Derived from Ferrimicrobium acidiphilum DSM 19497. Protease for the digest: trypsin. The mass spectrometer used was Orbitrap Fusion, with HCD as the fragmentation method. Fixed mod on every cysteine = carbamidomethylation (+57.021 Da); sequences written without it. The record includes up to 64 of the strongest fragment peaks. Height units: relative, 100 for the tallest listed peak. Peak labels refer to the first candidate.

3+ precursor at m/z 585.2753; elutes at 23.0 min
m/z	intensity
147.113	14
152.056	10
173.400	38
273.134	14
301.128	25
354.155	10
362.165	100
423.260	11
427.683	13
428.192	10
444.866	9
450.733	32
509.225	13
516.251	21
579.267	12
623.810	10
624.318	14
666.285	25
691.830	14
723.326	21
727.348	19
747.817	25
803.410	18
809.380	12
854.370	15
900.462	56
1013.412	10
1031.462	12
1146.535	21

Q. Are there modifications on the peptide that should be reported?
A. None.

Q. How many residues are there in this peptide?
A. The peptide has 15 residues.

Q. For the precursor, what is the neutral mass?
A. Multiplying (m/z − 1.00728) by 3 gives a neutral mass of 1752.804 Da.

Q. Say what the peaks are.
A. y1 +K = 147.113, y3 +YI = 423.260, y7 = 803.410, y8 +P = 900.462, y8++ = 450.733, y9++ +M = 516.251, y10 +D = 1146.535, y12++ +HV = 691.830, y13++ +A = 727.348, b2 +HY = 301.128, b4 +AH = 509.225, b6 +VD = 723.326, b6++ = 362.165, b7 +M = 854.370, b7++ = 427.683, b12++ = 666.285, b13++ +Y = 747.817, b3-H2O = 354.155, a2 = 273.134, precursor-H2O+++ = 579.267

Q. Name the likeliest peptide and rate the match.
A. HYAHVDMPGHADYIK (prob. 0.99)

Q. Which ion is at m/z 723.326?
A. m/z 723.326 is labelled b6, which refers to the first 6 residues (HYAHVD), charge 1+.

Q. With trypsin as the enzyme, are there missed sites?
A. There are none.

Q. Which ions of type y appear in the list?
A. y1, y3, y7, y8, y9, y10, y12 and y13.